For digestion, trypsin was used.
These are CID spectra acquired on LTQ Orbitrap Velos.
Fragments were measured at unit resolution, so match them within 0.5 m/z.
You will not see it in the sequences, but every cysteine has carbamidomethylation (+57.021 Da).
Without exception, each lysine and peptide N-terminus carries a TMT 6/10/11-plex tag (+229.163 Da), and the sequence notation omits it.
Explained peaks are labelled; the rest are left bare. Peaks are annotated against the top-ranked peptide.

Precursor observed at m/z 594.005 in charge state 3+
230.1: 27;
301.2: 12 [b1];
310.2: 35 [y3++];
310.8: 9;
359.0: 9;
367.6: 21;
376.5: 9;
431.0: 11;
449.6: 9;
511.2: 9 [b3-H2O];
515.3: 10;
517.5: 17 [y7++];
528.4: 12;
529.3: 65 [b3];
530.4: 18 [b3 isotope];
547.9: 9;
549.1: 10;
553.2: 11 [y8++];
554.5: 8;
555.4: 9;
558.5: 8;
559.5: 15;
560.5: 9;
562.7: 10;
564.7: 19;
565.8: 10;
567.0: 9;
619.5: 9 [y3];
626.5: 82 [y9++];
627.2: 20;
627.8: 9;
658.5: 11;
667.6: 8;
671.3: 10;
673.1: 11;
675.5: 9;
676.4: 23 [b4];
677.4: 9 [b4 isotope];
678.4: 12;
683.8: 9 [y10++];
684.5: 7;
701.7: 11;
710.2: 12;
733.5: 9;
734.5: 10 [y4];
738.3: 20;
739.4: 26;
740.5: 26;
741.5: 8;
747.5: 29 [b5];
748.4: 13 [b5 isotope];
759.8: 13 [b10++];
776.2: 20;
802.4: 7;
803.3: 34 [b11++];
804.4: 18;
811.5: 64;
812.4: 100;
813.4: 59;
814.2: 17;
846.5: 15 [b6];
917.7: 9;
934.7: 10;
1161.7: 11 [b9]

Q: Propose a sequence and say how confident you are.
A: ALDFAVAEDKSR, 0.99

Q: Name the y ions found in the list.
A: y3, y4, y7, y8, y9 and y10.

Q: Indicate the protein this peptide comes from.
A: Uncharacterized protein (PECAL_6P13490, A0A8J2T2V7), residues 127 to 138.

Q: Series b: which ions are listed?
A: b1, b3, b4, b5, b6, b9, b10 and b11.

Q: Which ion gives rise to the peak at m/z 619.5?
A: It is y3 at m/z 619.5: the last 3 residues (KSR), charge 1+.